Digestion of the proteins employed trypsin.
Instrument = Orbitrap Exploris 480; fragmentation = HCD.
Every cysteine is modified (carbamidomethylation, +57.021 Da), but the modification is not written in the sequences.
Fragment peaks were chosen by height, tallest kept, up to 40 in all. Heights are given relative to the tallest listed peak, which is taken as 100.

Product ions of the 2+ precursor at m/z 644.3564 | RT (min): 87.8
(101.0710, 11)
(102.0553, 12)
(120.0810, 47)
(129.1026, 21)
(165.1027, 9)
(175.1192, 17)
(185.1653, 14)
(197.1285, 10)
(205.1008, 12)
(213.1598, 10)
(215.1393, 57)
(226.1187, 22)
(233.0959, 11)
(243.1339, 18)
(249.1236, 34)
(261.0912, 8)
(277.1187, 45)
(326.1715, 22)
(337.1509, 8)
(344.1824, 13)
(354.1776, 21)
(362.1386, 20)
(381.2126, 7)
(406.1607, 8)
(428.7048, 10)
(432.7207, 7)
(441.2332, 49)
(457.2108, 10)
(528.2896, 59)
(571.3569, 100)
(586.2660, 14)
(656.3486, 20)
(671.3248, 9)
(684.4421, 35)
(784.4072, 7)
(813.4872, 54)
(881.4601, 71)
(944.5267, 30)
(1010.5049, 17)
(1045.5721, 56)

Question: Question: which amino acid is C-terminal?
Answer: The residue is arginine (R).

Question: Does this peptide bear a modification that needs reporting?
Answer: None.

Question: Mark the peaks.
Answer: y1 +R (175.1192); y5 (571.3569); y6 +I (684.4421); y7 +E (813.4872); y8 +M (944.5267); y9 +T (1045.5721); b2 +EI (243.1339); b3 +T (344.1824); b3-H2O (326.1715); b4-H2O (457.2108); a1 (102.0553); a2 (215.1393); int. LV-CO (185.1653); int. TM-CO (205.1008); int. LV (213.1598); int. TM (233.0959); int. ME (261.0912); int. TME (362.1386)

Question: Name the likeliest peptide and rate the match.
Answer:
* EITMEIPSLVR | 99%

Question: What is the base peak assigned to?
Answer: The peak at m/z 571.3569 is assigned to y5, which represents the last 5 residues (PSLVR), charge 1+.

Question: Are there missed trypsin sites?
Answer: No.